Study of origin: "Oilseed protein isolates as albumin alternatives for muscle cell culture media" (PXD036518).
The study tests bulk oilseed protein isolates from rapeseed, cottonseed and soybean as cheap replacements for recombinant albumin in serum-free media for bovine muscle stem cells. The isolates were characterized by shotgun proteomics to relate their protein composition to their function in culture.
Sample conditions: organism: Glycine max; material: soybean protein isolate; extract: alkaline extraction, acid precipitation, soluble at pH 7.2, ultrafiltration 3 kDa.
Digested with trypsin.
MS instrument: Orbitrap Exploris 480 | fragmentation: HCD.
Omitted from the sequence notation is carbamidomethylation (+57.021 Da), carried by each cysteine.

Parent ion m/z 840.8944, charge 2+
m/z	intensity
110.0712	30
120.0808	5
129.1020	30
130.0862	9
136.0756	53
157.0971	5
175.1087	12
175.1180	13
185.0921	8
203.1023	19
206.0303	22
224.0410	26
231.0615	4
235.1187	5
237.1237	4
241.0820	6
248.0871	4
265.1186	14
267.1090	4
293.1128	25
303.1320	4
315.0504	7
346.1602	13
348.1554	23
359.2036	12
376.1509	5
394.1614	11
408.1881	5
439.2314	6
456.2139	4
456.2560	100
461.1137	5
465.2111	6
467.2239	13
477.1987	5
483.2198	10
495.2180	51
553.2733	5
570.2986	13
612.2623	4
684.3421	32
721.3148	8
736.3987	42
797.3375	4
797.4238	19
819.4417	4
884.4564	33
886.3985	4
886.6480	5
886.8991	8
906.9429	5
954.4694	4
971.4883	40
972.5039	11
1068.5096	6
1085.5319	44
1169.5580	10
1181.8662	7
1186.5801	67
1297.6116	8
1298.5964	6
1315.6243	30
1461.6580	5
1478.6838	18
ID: TTYETNSSINNPPSR
Reliability: confident
Could also be: none close
Modified residues: none
Elemental formula: C69H109N21O28
Calculated mass: 1679.7751 Da
Mass error: -0.5 ppm
Source protein: Oleosin (GLYMA_06G078700, K7KTR9)
Protein's organism: Glycine max
Peptide ends: one end was not made by the enzyme
Matched peaks: 456.2560 [y4]; 1186.5801 [y11]; 136.0756 [Imm-Y]; 1085.5319 [y10]; 971.4883 [y9]; 884.4564 [y8]; 684.3421 [y6]; 1315.6243 [y12]; 293.1128 [internal YE]; 348.1554 [b3-H2O]; 797.4238 [y7]; 203.1023 [b2]; 1478.6838 [y13]; 265.1186 [internal TY]; 570.2986 [y5]; 175.1180 [y1]; 359.2036 [y3]; 175.1087 [a2]; 394.1614 [internal TYE]; 1169.5580 [y11-NH3]; 185.0921 [b2-H2O]; 1297.6116 [y12-H2O]; 1068.5096 [y10-NH3]; 1298.5964 [y12-NH3]; 439.2314 [y4-NH3]; 376.1509 [internal TYE-H2O]; 477.1987 [b4-H2O]; 1461.6580 [y13-NH3]; 553.2733 [y5-NH3]; 237.1237 [internal TY-CO]; 797.3375 [b7]; 303.1320 [internal TNS]; 954.4694 [y9-NH3]